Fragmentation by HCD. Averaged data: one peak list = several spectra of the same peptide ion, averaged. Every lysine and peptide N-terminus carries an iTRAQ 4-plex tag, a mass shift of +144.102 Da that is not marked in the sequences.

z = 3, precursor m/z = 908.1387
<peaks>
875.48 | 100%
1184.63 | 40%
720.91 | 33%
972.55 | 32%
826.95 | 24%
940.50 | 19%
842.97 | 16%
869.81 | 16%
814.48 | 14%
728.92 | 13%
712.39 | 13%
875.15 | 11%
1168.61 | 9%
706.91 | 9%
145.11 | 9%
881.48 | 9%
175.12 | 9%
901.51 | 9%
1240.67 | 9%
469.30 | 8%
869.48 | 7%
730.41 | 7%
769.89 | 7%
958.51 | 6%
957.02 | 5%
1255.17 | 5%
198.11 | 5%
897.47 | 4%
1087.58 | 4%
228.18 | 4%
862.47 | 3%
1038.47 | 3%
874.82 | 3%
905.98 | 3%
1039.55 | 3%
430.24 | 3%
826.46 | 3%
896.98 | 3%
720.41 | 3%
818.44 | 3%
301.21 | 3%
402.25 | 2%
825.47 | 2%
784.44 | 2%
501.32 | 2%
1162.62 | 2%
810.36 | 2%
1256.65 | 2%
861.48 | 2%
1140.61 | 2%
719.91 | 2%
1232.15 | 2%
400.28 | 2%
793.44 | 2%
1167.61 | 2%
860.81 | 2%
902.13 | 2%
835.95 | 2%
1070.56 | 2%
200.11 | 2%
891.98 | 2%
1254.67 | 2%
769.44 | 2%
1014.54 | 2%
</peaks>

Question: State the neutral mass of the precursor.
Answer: By the relation M = (m/z − 1.00728) × 3, M is 2721.394 Da.

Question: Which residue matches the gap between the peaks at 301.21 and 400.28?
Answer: The interval measures 99.07 and matches valine (V), residue mass 99.07.

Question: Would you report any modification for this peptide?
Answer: Yes, report phosphorylation on S3.

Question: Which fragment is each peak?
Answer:
175.12  y1 +R
814.48  y7
901.51  y8 +S
972.55  y9 +A
1087.58  y10 +D
1184.63  y11 +P
728.92  y12++ +K
793.44  y13++ +E
842.97  y14++ +V
957.02  y16++ +LD
1014.54  y17++ +D
301.21  b1 +R
400.28  b2 +V
810.36  b5 +S(ph)QD
1038.47  b7 +LD
769.89  b10++ +VEK
1070.56  y10-NH3
719.91  y12-H2O++
784.44  y13-H2O++
891.98  y15-NH3++
1162.62  y20-H3PO4++
469.30  b3-H3PO4
712.39  b5-H3PO4
825.47  b6-H3PO4
940.50  b7-H3PO4
1168.61  b9-H3PO4
720.91  b10-H3PO4++
769.44  b11-H3PO4++
826.95  b12-H3PO4++
862.47  b13-H3PO4++
905.98  b14-H3PO4++
875.48  precursor-H3PO4+++
902.13  precursor-H2O+++
402.25  internal EK
501.32  internal VEK
145.11  intact tag
720.41  y12-H2O++ iso1

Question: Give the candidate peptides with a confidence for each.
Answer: RVS(ph)QDLDVEKPDASPTSLQLR, probability 0.99

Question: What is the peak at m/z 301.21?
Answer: m/z 301.21: b1, the first residue (R), charge 1+.

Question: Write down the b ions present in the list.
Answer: b1, b2, b5, b7 and b10.

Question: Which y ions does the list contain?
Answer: y1, y7, y8, y9, y10, y11, y12, y13, y14, y16 and y17.